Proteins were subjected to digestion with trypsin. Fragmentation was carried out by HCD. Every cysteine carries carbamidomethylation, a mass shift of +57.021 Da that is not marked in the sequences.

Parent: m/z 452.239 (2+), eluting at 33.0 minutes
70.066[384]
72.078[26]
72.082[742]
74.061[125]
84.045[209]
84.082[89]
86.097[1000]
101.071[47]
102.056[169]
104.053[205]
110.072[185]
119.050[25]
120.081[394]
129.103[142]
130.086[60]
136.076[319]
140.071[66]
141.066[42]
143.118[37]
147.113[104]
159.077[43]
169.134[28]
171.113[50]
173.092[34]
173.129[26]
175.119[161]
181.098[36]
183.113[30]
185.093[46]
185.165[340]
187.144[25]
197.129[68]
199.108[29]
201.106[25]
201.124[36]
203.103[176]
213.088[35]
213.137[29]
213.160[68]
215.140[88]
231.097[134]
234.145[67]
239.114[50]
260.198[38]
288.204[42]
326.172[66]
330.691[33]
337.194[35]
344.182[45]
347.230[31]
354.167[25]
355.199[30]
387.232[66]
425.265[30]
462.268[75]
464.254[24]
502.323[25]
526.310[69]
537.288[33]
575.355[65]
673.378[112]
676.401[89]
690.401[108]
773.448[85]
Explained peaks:
- imm L/I, 86.097
- imm F, 120.081
- imm E-H2O, 84.045
- imm H, 110.072
- a2, 203.103
- imm E, 102.056
- y1, 175.119
- b2, 231.097
- a1, 74.061
- y5, 673.378
- y4, 526.310
- y2, 288.204
- y5²⁺, 337.194
- b2-H2O, 213.088
- y3, 425.265
Putative IDs:
- TEFTHLR (prob. 0.65)